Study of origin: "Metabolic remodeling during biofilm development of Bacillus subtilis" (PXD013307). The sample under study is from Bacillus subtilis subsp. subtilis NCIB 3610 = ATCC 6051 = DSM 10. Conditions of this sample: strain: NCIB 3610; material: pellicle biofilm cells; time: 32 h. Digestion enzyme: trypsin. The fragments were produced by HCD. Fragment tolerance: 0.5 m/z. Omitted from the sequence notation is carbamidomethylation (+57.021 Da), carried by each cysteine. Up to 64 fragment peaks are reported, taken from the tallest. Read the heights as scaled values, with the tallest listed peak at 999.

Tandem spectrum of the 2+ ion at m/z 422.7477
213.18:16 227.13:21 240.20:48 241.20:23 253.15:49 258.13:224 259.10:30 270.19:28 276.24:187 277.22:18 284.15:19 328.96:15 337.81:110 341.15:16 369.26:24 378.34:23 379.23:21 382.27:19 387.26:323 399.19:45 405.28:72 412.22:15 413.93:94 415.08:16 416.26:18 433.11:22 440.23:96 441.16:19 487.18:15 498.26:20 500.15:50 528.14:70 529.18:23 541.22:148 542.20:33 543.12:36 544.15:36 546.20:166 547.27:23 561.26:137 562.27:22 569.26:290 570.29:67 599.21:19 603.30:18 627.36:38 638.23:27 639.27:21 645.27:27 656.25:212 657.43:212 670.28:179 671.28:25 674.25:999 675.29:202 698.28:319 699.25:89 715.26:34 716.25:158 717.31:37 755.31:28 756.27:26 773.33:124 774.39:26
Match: AVLREEK
Reliability: near certain, 99%
Other candidates: nothing close
Modified residues: none; Molecular formula: C36H65N11O12; Error: -0.7 ppm; Matched intensity: 69%; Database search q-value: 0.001; Taxon: Bacillus subtilis; Measured neutral mass: 843.481 Da; Stretches of unproven order: none
Ions assigned: 674.25 (y5) | 387.26 (y6++) | 698.28 (b6) | 569.26 (b5) | 258.13 (y2-H2O) | 656.25 (y5-H2O) | 675.29 (y5 iso1) | 276.24 (y2 or b5-H2O++) | 670.28 (a6) | 561.26 (y4) | 773.33 (y6) | 337.81 (y5++) | 440.23 (b4) | 413.93 (precursor-H2O++) | 699.25 (b6 iso1) | 405.28 (y3) | 570.29 (b5 iso1) | 543.12 (y4-H2O) | 755.31 (y6-H2O) | 774.39 (y6 iso1) | 562.27 (y4 iso1) | 441.16 (b4 iso1)